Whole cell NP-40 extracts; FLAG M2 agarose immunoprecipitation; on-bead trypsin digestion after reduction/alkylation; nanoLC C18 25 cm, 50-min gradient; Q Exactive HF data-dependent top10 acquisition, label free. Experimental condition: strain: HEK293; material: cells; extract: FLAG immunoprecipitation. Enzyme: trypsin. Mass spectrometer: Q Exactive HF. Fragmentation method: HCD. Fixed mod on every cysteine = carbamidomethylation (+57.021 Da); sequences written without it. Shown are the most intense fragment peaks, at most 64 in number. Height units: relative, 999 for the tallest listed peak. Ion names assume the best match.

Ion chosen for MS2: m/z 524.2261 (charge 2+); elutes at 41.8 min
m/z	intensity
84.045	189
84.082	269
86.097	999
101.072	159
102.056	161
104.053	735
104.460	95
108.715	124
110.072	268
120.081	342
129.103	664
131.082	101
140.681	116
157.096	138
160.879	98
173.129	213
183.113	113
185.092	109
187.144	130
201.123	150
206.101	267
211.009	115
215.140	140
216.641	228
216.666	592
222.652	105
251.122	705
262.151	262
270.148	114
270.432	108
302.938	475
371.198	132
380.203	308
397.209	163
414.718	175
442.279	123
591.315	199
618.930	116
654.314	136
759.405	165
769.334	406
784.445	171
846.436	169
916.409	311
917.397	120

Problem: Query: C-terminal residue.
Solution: That is lysine (K).

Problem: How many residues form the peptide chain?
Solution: 8 amino acid residues.

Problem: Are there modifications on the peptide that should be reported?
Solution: Negative.

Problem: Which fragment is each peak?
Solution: 397.209 is y3; 654.314 is y5; 769.334 is y6; 916.409 is y7; 129.103 is y1-H2O; 251.122 is a2; 84.045 is imm E-H2O; 84.082 is imm K-NH3; 101.072 is imm Q; 102.056 is imm E; 104.053 is imm M; 120.081 is imm F

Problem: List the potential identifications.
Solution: MFDEQYSK
Certainty: firm, 99%

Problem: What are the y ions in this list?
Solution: y3, y5, y6 and y7.

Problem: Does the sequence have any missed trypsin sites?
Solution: No, none.